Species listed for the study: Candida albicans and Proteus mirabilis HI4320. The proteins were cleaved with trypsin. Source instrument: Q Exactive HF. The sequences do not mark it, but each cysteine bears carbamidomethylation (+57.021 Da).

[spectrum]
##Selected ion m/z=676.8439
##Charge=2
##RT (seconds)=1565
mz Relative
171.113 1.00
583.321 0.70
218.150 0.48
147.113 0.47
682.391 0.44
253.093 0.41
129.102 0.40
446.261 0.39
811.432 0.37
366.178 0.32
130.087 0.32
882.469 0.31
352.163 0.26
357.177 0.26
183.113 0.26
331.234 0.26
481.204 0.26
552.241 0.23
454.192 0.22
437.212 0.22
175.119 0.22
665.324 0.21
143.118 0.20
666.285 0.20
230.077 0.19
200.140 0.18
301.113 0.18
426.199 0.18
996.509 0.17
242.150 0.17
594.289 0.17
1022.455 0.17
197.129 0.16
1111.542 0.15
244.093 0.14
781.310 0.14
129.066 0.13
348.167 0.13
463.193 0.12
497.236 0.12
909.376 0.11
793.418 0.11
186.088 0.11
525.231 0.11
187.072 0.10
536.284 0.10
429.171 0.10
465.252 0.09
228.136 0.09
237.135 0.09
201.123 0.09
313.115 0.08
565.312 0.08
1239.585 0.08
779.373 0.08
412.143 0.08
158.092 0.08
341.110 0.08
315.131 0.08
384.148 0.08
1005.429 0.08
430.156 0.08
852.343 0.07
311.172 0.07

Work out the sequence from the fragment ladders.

The 2+ precursor ion, m/z 676.8439, has neutral mass 1351.673 Da.

Series: y; read from: C-terminus; start: water plus a proton (19.018):
y1 147.113: +128.095 = K
y2 218.150: +71.037 = A
y3 331.234: +113.084 = L/I
y4 446.261: +115.027 = D
y5 583.321: +137.060 = H
y6 682.391: +99.070 = V
y7 811.432: +129.041 = E
y8 882.469: +71.037 = A
y9 996.509: +114.040 = N
y10 1111.542: +115.033 = D
Between the last y ion and the whole peptide (MH+): 241.14 = a gap that may be L/I + Q (this step gives no order)

From the N-terminus, the b series, with one proton (1.007) as its origin:
b2 171.113: +170.106 = a gap that may be A + V, or G + L/I (this step gives no order)
b3 242.150: +71.037 = A
b4 357.177: +115.027 = D
b(n) 1022.455: +665.278 = a gap of unknown composition
Between the last b ion and the whole peptide (MH+ - H2O): 312.21 = a gap consistent with R + R

Result: {170.106}ADNAEVHDLAK, incomplete where a mass is shown. Read L as L or I.

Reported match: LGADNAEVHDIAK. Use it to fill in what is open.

LG weighs 170.106, for the gap of 170.106.
The peptide's calculated mass is 1351.673 Da.

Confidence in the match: 0.99
Interpreted peaks: 129.07 -> int(GA); 129.10 -> y1-H2O+; 130.09 -> y1-NH3+; 143.12 -> a2+; 147.11 -> y1+; 158.09 -> int(NA-CO); 171.11 -> b2+; 186.09 -> int(NA); 187.07 -> int(AD); 200.14 -> y2-H2O+; 201.12 -> y2-NH3+; 218.15 -> y2+; 230.08 -> int(DN); 237.14 -> int(VH); 242.15 -> b3+; 244.09 -> int(GAD); 253.09 -> int(HD); 301.11 -> int(ADN); 315.13 -> int(NAE); 331.23 -> y3+; 348.17 -> int(EVH-H2O); 352.16 -> int(VHD); 357.18 -> b4+; 366.18 -> int(EVH); 430.16 -> int(DNAE); 437.21 -> int(AEVH); 446.26 -> y4+; 454.19 -> b5-NH3+; 481.20 -> int(EVHD); 525.23 -> b6-NH3+; 565.31 -> y5-H2O+; 583.32 -> y5+; 682.39 -> y6+; 793.42 -> y7-H2O+; 811.43 -> y7+; 882.47 -> y8+; 996.51 -> y9+; 1005.43 -> b10-NH3+; 1022.46 -> b10+; 1111.54 -> y10+